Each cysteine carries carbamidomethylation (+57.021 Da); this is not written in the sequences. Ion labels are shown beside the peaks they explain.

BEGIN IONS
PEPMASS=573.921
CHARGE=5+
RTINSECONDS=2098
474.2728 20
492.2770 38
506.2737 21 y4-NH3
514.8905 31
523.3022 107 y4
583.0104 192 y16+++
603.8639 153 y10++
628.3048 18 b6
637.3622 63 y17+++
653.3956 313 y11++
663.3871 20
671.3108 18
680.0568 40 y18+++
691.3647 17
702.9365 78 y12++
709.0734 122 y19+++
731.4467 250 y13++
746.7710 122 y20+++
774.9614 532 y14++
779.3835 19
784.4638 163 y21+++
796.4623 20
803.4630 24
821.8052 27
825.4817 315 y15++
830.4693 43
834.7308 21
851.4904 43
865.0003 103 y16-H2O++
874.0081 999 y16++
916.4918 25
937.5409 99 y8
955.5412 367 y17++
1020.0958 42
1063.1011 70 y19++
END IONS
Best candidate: NAEAELLSKYPTSGVVLRPGFIYGKR
Chance of being right: 99%
Monoisotopic mass: 2864.5549 Da
Matched intensity: 91%
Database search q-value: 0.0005
Residues the ladder does not order: N1-E5, L17-R18, P19-I22, Y23-R26

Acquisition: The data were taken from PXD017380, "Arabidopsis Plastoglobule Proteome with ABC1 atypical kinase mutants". In terms of species, the sample is from Arabidopsis thaliana. The sample: strain: Col-0; time: 2.5 weeks growth; medium: soil, 16 hour photoperiod. Proteins were subjected to digestion with trypsin. Acquisition instrument: Q Exactive.